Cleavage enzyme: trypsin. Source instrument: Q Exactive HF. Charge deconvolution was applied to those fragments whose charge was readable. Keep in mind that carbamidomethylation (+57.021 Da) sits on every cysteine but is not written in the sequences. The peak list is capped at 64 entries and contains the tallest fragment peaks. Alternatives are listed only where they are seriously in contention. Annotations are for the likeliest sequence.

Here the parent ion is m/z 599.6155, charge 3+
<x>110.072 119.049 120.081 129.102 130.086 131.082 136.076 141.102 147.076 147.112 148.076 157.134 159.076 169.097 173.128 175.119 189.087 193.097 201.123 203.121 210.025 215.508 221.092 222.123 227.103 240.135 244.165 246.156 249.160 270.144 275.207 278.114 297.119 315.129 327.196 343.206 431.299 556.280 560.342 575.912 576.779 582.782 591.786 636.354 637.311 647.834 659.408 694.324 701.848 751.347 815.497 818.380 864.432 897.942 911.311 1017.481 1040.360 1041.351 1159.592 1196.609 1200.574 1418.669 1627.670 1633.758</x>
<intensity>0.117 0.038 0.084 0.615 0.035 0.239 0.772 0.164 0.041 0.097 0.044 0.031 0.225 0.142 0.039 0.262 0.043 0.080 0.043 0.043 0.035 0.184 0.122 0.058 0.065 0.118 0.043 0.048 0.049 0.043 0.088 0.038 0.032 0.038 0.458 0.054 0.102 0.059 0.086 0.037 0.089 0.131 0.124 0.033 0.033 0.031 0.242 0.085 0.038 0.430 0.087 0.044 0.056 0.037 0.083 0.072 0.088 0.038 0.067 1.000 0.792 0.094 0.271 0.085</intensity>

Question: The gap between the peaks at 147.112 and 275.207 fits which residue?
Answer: Gap 128.095: lysine (K), residue mass 128.095.

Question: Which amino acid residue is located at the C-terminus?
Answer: Lysine, written K.

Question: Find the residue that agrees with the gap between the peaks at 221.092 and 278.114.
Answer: A residue mass of 57.021, that of glycine (G), matches the observed gap of 57.022.

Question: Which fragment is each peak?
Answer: 129.102 (y1-H2O) | 130.086 (y1-NH3) | 136.076 (immonium Y) | 147.112 (y1) | 193.097 (a2) | 221.092 (b2) | 275.207 (y2) | 278.114 (b3) | 431.299 (y4) | 560.342 (y5) | 659.408 (y6) | 815.497 (y8) | 1159.592 (y12) | 1418.669 (y15) | 1633.758 (y18)

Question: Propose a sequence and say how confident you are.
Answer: YGGTGSDGGDDGVVEGVKK - 0.99

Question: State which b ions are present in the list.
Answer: b2 and b3.

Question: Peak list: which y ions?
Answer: y1, y2, y4, y5, y6, y8, y12, y15 and y18.